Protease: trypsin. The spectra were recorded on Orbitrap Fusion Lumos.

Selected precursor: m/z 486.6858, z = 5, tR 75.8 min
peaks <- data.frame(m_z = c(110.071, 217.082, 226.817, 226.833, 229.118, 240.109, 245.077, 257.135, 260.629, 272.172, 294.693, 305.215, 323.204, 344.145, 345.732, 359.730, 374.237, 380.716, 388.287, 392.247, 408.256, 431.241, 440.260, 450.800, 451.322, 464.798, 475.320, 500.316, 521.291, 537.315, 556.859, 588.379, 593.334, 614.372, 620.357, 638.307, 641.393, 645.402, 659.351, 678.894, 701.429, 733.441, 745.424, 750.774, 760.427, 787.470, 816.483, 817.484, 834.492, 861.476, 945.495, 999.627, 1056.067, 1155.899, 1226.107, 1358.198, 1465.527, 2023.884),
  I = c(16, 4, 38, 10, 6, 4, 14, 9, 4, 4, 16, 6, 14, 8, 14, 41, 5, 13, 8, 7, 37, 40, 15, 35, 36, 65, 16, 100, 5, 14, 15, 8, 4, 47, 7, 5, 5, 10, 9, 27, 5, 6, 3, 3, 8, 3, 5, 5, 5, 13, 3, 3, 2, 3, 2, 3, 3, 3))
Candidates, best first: {"(tmtpro)-RGSLPIALDEVITDGHK(tmtpro)": 0.99}
Formula: C95[13C]14H183N25[15N]4O32 | Monoisotopic mass: 2428.3935 Da | Intensity explained: 70% | Bonds covered: 12 of 16 | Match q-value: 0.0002 | Precursor neutral mass: 2428.393 Da | Residues whose order the peaks leave open: R1-L4, V11-I12
Annotated peaks:
451.322  y1 +K(tmtpro)
588.379  y2 +H
294.693  y2++
645.402  y3 +G
323.204  y3++
760.427  y4 +D
380.716  y4++
861.476  y5 +T
431.241  y5++
537.315  y7++ +VI
659.351  y9++ +DE
359.730  b4++
408.256  b5++ +P
464.798  b6++ +I
999.627  b7 +A
500.316  b7++
556.859  b8++ +L
614.372  b9++ +D
678.894  b10++ +E
701.429  b4-NH3
217.082  internal-TD
229.118  internal-LD
245.077  internal-DE
344.145  internal-DEV
110.071  immonium H
305.215  whole tag